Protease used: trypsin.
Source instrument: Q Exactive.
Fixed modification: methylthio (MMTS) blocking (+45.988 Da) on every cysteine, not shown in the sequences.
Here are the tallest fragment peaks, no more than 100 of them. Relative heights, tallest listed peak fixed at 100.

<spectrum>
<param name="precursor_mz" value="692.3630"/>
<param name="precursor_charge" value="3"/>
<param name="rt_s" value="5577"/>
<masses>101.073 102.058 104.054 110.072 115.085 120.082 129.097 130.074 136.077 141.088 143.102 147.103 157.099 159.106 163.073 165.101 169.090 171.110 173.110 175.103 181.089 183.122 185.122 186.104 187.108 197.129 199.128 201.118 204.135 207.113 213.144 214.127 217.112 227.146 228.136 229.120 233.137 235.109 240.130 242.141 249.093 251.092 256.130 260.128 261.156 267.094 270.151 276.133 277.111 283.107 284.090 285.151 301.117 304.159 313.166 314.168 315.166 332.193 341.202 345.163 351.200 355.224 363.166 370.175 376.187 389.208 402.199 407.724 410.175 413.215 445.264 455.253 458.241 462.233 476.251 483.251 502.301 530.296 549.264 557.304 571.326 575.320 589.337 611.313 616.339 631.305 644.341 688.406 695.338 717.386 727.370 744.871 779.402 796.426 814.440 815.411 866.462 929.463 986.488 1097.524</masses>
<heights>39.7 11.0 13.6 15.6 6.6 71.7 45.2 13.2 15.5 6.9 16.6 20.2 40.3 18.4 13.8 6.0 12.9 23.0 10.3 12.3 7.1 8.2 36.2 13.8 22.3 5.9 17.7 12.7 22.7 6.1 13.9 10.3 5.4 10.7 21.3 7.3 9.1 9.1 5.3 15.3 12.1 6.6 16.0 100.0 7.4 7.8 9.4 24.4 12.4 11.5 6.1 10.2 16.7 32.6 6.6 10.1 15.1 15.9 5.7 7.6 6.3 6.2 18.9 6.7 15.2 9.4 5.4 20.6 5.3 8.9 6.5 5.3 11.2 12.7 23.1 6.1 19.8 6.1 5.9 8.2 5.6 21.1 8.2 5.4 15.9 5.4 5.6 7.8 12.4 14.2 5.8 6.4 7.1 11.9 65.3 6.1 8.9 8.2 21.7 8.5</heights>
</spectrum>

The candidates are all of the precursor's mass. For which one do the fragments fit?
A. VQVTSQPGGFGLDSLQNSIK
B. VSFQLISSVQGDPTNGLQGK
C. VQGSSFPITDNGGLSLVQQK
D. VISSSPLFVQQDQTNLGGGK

Result: B, VSFQLISSVQGDPTNGLQGK.

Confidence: near certain, 99%
Peak labels: 120.08 = imm. F | 187.11 = b2 | 204.14 = y2 | 301.12 = internal-QGD | 315.17 = y3-NH3 | 332.19 = y3 | 363.17 = internal-SFQ | 402.20 = internal-SSVQ | 407.72 = y8++ | 413.22 = internal-NGLQ | 462.23 = b4 | 476.25 = internal-SFQL | 502.30 = y5 | 549.26 = y11-NH3++ | 557.30 = b5-H2O | 575.32 = b5 | 611.31 = internal-PTNGLQ | 616.34 = y6 | 688.41 = b6 | 717.39 = y7 | 796.43 = y8-H2O | 814.44 = y8 | 929.46 = y9 | 986.49 = y10 | 1097.52 = y11-NH3